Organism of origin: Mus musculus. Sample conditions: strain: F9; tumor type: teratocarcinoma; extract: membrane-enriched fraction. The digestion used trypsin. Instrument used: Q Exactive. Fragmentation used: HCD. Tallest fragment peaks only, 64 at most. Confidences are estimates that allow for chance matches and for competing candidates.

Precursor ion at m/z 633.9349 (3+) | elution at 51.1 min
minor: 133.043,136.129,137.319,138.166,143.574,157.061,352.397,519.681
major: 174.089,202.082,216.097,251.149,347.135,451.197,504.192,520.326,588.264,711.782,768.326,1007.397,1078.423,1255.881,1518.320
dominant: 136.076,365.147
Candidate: NSYLSQEAC(+57.02)MQHC(+57.02)SGK 90%
PTMs: carbamidomethylation on C9 and carbamidomethylation on C13
Formula: C75H118N24O28S3
Precursor error: +6.3 ppm
Cleavages seen: 7 of 15
Protein: Kunitz-type protease inhibitor 2 (Spint2, Q9WU03)
Ions assigned: 451.197 -> y4, 588.264 -> y5, 1007.397 -> y8, 504.192 -> y8++, 1078.423 -> y9, 711.782 -> y12++, 768.326 -> y13++, 202.082 -> b2, 365.147 -> b3, 347.135 -> b3-H2O, 174.089 -> a2, 216.097 -> int. SQ, 133.043 -> imm C(cam), 136.076 -> imm Y